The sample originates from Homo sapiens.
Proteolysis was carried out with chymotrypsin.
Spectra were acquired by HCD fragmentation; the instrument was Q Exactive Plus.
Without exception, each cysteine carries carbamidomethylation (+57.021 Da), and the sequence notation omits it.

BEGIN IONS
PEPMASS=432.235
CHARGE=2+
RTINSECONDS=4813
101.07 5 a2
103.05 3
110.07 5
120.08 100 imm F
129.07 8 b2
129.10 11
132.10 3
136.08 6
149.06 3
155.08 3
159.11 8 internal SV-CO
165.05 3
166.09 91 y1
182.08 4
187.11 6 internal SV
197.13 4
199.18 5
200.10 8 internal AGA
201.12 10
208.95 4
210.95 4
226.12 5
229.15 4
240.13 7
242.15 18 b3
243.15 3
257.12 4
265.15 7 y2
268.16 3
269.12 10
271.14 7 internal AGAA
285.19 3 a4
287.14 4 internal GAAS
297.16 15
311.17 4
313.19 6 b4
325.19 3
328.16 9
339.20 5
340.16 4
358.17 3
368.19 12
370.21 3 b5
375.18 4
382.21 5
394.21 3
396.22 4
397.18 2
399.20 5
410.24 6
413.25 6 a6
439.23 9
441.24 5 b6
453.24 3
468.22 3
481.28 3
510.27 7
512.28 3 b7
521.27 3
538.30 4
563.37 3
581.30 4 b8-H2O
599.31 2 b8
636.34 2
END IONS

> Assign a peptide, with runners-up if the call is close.
* GAIAGAASVF: 99%

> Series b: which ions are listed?
b2, b3, b4, b5, b6, b7 and b8.

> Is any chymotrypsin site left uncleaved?
The peptide contains none.

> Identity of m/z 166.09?
That's y1 at m/z 166.09, in other words the last residue (F), charge 1+.

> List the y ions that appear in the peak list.
y1 and y2.